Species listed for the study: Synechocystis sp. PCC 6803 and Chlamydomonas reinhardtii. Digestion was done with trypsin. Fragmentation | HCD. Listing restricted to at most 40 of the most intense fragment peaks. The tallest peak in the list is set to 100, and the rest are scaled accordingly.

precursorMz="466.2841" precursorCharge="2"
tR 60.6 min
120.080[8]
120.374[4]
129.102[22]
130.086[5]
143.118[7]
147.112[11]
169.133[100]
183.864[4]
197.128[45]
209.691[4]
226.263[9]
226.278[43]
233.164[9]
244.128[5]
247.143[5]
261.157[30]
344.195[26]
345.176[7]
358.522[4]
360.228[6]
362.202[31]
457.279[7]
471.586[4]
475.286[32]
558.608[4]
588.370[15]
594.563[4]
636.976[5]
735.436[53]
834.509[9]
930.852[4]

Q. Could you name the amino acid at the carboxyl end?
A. K = lysine.

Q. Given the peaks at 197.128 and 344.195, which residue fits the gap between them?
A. Gap: 147.067 | Match: phenylalanine (F) | Residue mass: 147.068

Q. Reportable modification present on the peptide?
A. No, nothing to report.

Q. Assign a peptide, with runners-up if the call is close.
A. {"PVFIITNK": "99%"}

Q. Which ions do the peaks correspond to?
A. a2 (169.133) | y6 (735.436) | b2 (197.128) | y4 (475.286) | y3 (362.202) | y2 (261.157) | b3 (344.195) | y1-H2O (129.102) | y5 (588.370) | y1 (147.112) | y7 (834.509) | Imm-F (120.080) | y3-NH3 (345.176) | b4 (457.279) | VFI internal (360.228) | y1-NH3 (130.086) | y2-NH3 (244.128) | VF internal (247.143)

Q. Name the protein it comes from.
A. DNA-directed RNA polymerase subunit beta'' (rpoC2, Q7PCJ6, Chlamydomonas reinhardtii), residues 1805 to 1812.

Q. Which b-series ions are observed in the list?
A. b2, b3 and b4.